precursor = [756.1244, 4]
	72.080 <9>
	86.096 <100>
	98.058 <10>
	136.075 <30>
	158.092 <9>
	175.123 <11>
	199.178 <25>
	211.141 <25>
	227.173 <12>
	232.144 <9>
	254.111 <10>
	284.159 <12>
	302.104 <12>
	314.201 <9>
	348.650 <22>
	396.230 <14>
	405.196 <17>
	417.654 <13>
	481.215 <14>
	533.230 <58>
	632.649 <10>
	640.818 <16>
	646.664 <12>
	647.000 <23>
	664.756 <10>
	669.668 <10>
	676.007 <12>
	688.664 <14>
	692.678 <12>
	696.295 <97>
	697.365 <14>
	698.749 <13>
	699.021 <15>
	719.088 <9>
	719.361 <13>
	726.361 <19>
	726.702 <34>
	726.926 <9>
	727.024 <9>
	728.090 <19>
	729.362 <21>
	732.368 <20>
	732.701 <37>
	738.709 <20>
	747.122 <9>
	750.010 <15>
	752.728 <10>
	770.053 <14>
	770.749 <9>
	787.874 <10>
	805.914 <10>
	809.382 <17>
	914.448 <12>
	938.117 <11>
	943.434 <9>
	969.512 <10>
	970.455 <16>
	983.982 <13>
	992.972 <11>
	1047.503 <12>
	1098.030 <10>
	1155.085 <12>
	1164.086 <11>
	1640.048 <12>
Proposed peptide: IPSSGYIVYGVAHQHTGGLSSTLYGEDGR [probable]
Mods: none | Theoretical neutral mass: 3020.4628 Da | Protein match: Stress up-regulated Nod 19 protein (L484_011611, W9RZ49) | Position in protein: 311-339 | Order not shown by the fragments: I1-P2, S3-G10, A12-L19, S20-T22, G25-D27, G28-R29
Identified fragments:
	72.080 <9> immonium V
	86.096 <100> immonium L/I
	98.058 <10> n/a
	136.075 <30> immonium Y
	158.092 <9> y1-NH3
	175.123 <11> n/a
	199.178 <25> n/a
	211.141 <25> b2
	227.173 <12> n/a
	232.144 <9> y2
	254.111 <10> n/a
	284.159 <12> n/a
	302.104 <12> n/a
	314.201 <9> n/a
	348.650 <22> y6++
	396.230 <14> n/a
	405.196 <17> y7++
	417.654 <13> n/a
	481.215 <14> n/a
	533.230 <58> y5
	632.649 <10> n/a
	640.818 <16> n/a
	646.664 <12> b19+++
	647.000 <23> b19+++ M+1
	664.756 <10> n/a
	669.668 <10> n/a
	676.007 <12> n/a
	688.664 <14> n/a
	692.678 <12> n/a
	696.295 <97> y6
	697.365 <14> n/a
	698.749 <13> n/a
	699.021 <15> n/a
	719.088 <9> n/a
	719.361 <13> n/a
	726.361 <19> n/a
	726.702 <34> n/a
	726.926 <9> n/a
	727.024 <9> n/a
	728.090 <19> n/a
	729.362 <21> n/a
	732.368 <20> n/a
	732.701 <37> n/a
	738.709 <20> n/a
	747.122 <9> n/a
	750.010 <15> n/a
	752.728 <10> n/a
	770.053 <14> n/a
	770.749 <9> n/a
	787.874 <10> n/a
	805.914 <10> n/a
	809.382 <17> y7
	914.448 <12> n/a
	938.117 <11> n/a
	943.434 <9> y18++
	969.512 <10> b19++
	970.455 <16> n/a
	983.982 <13> y19-H2O++
	992.972 <11> y19++
	1047.503 <12> b21-H2O++
	1098.030 <10> b22-H2O++
	1155.085 <12> b23-NH3++
	1164.086 <11> n/a
	1640.048 <12> n/a

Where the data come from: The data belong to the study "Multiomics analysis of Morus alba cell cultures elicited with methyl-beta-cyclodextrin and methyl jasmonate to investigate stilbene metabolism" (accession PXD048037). Taxonomy: Morus alba. Recorded for this sample: material: suspension culture cells; extract: total protein, phenol extraction, tryptic digest. Proteolysis: trypsin. Run on 6550 iFunnel Q-TOF LC/MS, fragmented with CID.